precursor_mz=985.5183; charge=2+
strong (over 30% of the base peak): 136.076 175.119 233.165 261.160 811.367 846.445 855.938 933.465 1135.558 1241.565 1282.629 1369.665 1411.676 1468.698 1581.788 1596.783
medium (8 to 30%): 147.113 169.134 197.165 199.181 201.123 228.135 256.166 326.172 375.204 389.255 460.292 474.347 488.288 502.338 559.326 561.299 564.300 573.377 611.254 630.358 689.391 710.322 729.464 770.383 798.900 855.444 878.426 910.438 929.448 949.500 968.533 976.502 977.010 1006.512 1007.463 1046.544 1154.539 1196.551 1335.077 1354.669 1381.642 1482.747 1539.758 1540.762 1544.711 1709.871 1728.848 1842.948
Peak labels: 175.119 y1; 561.299 y4; 878.426 y7; 1007.463 y8; 1154.539 y9; 1241.565 y10; 1354.669 y11; 1411.676 y12; 1468.698 y13; 1581.788 y14; 1728.848 y15; 389.255 b3; 502.338 b4; 729.464 b7; 474.347 a4; 976.502 precursor-H2O²⁺; 977.010 precursor-NH3²⁺; 228.135 IGG internal; 375.204 FIGG internal
Proposed sequence: KLFIGGLSFETTDE(+57.02)SLR
Confidence: 0.70
Competing matches: anything else (0.30)

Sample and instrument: The sample was sourced from Homo sapiens. Conditions of this sample: material: anti-Flag immunoprecipitate from whole-cell lysate; extract: Flag affinity pull-down, SDS-PAGE gel bands. The protease here was trypsin. Instrument: Q Exactive HF; fragmentation: HCD.